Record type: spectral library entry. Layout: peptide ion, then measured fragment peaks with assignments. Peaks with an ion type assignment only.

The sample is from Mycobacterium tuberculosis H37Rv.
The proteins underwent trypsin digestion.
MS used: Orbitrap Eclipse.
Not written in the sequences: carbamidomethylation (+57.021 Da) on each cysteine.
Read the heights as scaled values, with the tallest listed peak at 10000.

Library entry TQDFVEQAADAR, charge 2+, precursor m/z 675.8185
1121.524 | 10000 y10
760.361 | 7837 y7
859.429 | 5327 y8
1006.496 | 4719 y9
246.156 | 4531 y2
345.141 | 4480 b3
230.114 | 3928 b2
631.319 | 2639 y6
503.259 | 1842 y5
175.119 | 1345 y1
464.215 | 1127 a4
492.211 | 968 b4
361.184 | 791 y3
432.220 | 730 y4
328.116 | 670 b3-NH3
244.094 | 600 QD internal
263.104 | 560 DF internal
Confidence in the match: very high

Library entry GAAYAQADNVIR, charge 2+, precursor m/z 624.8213
886.476 | 10000 y8
815.440 | 6216 y7
687.380 | 6152 y6
136.076 | 4519 imm(Y)
200.103 | 3203 b3
1049.536 | 2410 y9
175.119 | 2394 y1
501.317 | 2191 y4
798.413 | 1541 y7-NH3
335.173 | 1418 a4
363.167 | 1185 b4
129.066 | 1034 b2
288.205 | 1002 y2
Confidence in the match: very high

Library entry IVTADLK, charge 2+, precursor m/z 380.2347
185.165 | 10000 a2
547.312 | 8770 y5
288.119 | 7988 TAD internal
260.197 | 6626 y2
147.113 | 3269 y1
129.102 | 2852 y1-H2O
646.374 | 2661 y6
375.224 | 2166 y3
201.124 | 1650 VT internal
173.092 | 1572 TA internal
130.086 | 1531 y1-NH3
213.160 | 1355 b2
387.189 | 1300 VTAD internal
446.262 | 1288 y4
145.097 | 1100 TA-CO internal
242.186 | 900 y2-H2O
628.364 | 826 y6-H2O
529.301 | 673 y5-H2O
401.203 | 623 TADL internal
173.128 | 480 VT-CO internal
183.113 | 371 VT-H2O internal
Confidence in the match: very high

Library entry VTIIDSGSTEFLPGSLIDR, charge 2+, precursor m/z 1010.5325
757.422 | 10000 y7
175.119 | 5029 y1
296.198 | 4421 b3-H2O
1017.576 | 2139 y9
870.505 | 1923 y8
1391.718 | 1746 y13
173.129 | 1689 a2
183.113 | 1683 b2-H2O
1478.759 | 1650 y14
201.124 | 1649 b2
740.395 | 1550 y7-NH3
1146.620 | 1410 y10
1247.658 | 1359 y11
1593.774 | 1265 y15
187.144 | 1167 TI-CO internal
355.198 | 988 LPGS internal
1334.697 | 897 y12
290.146 | 795 y2
197.128 | 779 TI-H2O internal
215.139 | 756 TI internal
242.113 | 753 PGS internal
660.372 | 635 y6
342.205 | 558 IID internal
468.282 | 546 PGSLI internal
516.320 | 537 y4
120.081 | 517 imm(F)
Confidence in the match: very high